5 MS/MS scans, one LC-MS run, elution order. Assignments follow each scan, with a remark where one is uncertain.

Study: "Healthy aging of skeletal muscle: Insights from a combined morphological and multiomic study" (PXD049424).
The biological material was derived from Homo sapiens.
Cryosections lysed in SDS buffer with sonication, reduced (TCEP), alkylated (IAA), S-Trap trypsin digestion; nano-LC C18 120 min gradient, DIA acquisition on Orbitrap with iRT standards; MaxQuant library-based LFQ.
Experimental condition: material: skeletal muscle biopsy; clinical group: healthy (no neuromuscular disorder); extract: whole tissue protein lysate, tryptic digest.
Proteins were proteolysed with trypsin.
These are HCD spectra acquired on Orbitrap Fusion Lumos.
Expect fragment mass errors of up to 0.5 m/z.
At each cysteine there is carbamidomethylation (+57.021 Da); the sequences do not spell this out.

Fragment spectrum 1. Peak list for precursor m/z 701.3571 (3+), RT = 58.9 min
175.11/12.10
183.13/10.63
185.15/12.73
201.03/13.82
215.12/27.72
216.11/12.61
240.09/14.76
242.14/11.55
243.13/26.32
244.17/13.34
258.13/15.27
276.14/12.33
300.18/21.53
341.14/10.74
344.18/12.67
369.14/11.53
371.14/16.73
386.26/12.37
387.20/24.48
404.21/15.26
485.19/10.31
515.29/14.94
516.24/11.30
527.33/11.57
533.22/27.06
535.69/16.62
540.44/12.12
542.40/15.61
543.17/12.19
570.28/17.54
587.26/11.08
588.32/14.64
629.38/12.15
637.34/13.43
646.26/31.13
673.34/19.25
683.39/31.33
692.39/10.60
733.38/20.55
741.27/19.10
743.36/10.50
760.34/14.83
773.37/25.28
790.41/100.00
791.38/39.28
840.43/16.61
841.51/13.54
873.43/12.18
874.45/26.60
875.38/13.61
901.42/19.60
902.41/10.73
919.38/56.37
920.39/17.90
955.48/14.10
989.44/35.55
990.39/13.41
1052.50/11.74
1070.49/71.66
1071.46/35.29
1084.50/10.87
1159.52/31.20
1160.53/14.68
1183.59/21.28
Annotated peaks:
* 276.14 = y2+ +EK
* 404.21 = y3+ +Q
* 533.22 = y4+ +E
* 646.26 = y5+ +L
* 733.38 = y6+ +S
* 790.41 = y7+ +G
* 919.38 = y8+ +E
* 874.45 = y15++
* 242.14 = b2+ +IK
* 371.14 = b6++
* 840.43 = b7+ +V
* 955.48 = b8+ +D
* 1070.49 = b9+ +D
* 535.69 = b9++
* 1183.59 = b10+ +L
* 258.13 = y2-H2O+
* 773.37 = y7-NH3+
* 901.42 = y8-H2O+
* 1052.50 = b9-H2O+
* 791.38 = y7+ isotope
* 920.39 = y8+ isotope
* 1071.46 = b9+ isotope
Possible identities:
1) IKLEQQ[Deamidated]VDDLEGSLEQEK: tentative
2) IKLEQ[Deamidated]QVDDLEGSLEQEK: doubtful
Same sequence; the site is what is uncertain.

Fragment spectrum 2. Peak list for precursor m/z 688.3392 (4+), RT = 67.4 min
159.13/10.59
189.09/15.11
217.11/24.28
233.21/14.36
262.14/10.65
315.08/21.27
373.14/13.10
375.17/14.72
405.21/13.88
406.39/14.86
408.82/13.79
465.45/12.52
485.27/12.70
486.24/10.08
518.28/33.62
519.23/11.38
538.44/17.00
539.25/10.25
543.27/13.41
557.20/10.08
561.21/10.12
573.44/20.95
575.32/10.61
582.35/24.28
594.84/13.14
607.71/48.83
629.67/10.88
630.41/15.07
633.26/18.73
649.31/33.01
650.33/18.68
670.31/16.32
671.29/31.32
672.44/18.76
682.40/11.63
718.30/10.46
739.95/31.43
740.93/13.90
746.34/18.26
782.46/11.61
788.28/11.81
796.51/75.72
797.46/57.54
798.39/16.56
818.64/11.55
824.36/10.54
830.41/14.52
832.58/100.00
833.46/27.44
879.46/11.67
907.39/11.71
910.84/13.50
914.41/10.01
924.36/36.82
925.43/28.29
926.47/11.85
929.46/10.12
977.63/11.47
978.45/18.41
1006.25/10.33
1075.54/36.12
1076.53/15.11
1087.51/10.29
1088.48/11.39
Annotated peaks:
* 189.09 = y1+ +R[Methyl]
* 405.21 = y3+ +TD
* 518.28 = y4+ +L
* 649.31 = y5+ +M
* 796.51 = y6+ +F
* 924.36 = y7+ +Q
* 1087.51 = y8+ +Y
* 485.27 = b4+
* 408.82 = b7++ +PPH
* 929.46 = b8+ +I
* 465.45 = b8++
* 682.40 = b12++
* 739.95 = b13++ +D
* 832.58 = b15++ +NA
* 914.41 = b16++ +Y
* 978.45 = b17++ +Q
* 907.39 = y7-NH3+
* 582.35 = b5+ or b10++
* 519.23 = y4+ isotope
Possible identities:
1) RQEAPPHIFSISDNAYQFMLTDR[Methyl]: fairly confident
Monoisotopic mass: 2749.3282 Da
Precursor mass error: -0.2 ppm
Intensity explained: 39%

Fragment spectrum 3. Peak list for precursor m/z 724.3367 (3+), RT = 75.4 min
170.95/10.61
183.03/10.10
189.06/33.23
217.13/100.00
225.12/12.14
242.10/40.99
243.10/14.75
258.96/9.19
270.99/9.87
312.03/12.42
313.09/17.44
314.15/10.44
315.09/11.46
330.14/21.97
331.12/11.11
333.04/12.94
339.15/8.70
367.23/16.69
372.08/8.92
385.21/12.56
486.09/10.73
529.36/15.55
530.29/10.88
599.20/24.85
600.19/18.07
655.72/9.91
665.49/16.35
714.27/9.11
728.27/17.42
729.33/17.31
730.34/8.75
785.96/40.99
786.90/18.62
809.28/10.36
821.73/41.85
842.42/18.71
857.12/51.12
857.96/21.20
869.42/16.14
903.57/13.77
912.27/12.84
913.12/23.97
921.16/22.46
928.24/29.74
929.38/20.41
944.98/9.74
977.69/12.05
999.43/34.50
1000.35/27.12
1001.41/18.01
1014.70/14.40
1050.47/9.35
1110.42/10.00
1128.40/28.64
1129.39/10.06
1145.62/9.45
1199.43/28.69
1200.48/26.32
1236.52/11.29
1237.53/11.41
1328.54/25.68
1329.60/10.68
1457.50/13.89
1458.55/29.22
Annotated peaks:
* 333.04 = y3+ +EGK
* 599.20 = y5+ +HE
* 728.27 = y6+ +E
* 928.24 = y8+ +SL
* 999.43 = y9+ +A
* 1128.40 = y10+ +E
* 1199.43 = y11+ +A
* 1328.54 = y12+ +E
* 1457.50 = y13+ +E
* 785.96 = y14++ +L
* 821.73 = y15++ +A
* 857.12 = y16++ +A
* 217.13 = b2+ +SE
* 330.14 = b3+ +L
* 714.27 = b7+
* 315.09 = y3-H2O+
* 1110.42 = y10-H2O+
* 312.03 = b3-H2O+
* 189.06 = a2+
* 929.38 = y8+ isotope
* 1000.35 = y9+ isotope
* 1129.39 = y10+ isotope
* 1200.48 = y11+ isotope
* 1329.60 = y12+ isotope
Possible identities:
1) SELQ[Deamidated]AALEEAEASLEHEEGK: leaning
2) SELQAALEEAEASLEHEEGK at M+1: doubtful
Either deamidation, or the instrument picked a heavier isotope.

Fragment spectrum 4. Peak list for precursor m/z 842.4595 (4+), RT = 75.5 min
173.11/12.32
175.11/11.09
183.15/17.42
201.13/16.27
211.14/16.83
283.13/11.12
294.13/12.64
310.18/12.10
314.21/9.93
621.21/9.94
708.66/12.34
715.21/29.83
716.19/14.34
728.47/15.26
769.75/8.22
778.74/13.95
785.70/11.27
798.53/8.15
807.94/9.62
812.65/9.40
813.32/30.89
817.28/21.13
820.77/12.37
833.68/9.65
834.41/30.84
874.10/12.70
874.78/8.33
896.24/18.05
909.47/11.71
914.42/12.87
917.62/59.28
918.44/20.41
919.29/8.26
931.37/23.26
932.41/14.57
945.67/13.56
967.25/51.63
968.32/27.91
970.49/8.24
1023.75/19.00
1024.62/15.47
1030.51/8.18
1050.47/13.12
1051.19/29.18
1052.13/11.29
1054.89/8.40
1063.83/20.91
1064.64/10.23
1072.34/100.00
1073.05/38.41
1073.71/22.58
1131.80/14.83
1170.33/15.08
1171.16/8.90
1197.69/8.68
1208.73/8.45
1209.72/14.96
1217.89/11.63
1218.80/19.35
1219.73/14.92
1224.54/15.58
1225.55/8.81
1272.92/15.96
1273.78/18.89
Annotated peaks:
* 175.11 = y1+ +R
* 874.10 = y14++
* 917.62 = y15++ +S
* 967.25 = y16++ +V
* 1023.75 = y17++ +L
* 1072.34 = y18++ +P
* 1170.33 = y20++ +PV
* 1218.80 = y21++ +P
* 201.13 = b2+ +SL
* 314.21 = b3+ +L
* 931.37 = b9+
* 1224.54 = b12+ +PPV
* 183.15 = b2-H2O+
* 914.42 = b9-NH3+
* 173.11 = a2+
* 932.41 = b9+ isotope
* 1225.55 = b12+ isotope
Possible identities:
1) SLLSSAENEPPVPLVSNWRPPQPINN[Deamidated]RVVR: doubtful
2) SLLSSAENEPPVPLVSNWRPPQPIN[Deamidated]NRVVR: doubtful
Same sequence; the site is what is uncertain.

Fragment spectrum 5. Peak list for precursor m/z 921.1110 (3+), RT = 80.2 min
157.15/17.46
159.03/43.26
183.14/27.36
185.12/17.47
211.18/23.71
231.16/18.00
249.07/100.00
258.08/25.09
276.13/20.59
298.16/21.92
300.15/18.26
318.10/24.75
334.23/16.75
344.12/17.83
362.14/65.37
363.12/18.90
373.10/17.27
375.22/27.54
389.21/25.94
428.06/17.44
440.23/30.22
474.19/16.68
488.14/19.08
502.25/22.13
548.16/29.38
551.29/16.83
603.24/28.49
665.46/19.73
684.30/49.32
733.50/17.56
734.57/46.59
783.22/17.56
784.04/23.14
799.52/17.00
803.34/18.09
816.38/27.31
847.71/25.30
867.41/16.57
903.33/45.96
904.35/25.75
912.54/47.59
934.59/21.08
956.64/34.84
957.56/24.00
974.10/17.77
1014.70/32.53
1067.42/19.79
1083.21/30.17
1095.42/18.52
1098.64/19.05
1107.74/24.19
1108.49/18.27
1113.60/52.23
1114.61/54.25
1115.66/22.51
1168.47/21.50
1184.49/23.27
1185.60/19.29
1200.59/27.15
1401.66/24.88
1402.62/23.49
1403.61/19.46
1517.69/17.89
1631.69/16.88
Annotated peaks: -
Possible identities: not identified